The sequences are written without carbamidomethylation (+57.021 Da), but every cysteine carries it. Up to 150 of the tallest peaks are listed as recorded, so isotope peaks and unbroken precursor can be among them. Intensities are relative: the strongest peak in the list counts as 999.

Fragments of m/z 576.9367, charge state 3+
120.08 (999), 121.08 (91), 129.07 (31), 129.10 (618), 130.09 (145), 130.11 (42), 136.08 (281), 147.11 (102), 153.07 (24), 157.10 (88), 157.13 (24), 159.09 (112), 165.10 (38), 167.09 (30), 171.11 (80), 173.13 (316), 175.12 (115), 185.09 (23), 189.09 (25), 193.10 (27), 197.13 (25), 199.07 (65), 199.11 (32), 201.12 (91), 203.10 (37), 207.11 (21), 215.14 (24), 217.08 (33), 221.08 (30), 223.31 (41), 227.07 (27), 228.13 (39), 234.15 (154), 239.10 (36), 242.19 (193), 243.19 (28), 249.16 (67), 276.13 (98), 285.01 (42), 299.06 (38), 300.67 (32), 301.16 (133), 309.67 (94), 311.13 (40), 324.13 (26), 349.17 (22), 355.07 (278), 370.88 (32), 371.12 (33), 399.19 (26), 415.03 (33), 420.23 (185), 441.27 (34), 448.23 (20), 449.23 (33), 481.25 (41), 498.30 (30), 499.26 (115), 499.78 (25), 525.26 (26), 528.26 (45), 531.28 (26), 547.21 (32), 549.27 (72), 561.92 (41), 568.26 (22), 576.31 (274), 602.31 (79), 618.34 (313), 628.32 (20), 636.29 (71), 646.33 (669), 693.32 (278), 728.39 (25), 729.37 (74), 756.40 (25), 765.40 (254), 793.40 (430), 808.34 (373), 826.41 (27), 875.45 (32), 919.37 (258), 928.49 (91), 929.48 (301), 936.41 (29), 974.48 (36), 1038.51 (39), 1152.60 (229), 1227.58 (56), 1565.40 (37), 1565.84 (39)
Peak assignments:
147.11,y_1
234.15,y_2
420.23,y_3
549.27,y_4
636.29,y_5
693.32,y_6
808.34,y_7
936.41,y_8
301.16,b_3
499.26,b_5
646.33,b_6
793.40,b_7
129.10,y_1-H2O
130.09,y_1-NH3
919.37,y_8-NH3
481.25,b_5-H2O
628.32,b_6-H2O
618.34,a_6
765.40,a_7
171.11,internal PT-CO
189.09,internal SE-CO
199.07,internal SE-H2O
199.11,internal PT
217.08,internal SE
276.13,internal FQ
120.08,immonium F
159.09,immonium W
121.08,immonium F isotope
130.11,y_1-H2O isotope
What it could be:
* GSRPTFFQDGSEWSK (99%)
Theoretical neutral mass: 1727.7903 Da; Mass error: -1.2 ppm; Share of listed intensity explained: 59%; Cleavages seen: 11 of 14; Protein match: CTP synthase (BJF96_g10415, A0A2J8DRB2); Protein positions: 455-469; Observed mass: 1727.788 Da; Peptide ends: one end was not made by the enzyme; Order not shown by the fragments: G1-R3, P4-T5

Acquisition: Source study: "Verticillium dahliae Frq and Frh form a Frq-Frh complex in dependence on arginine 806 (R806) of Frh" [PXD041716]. Derived from Verticillium dahliae JR2. Proteolysis: trypsin. The instrument in this experiment was Q Exactive HF. Note that fragments of known charge are reported as if singly charged.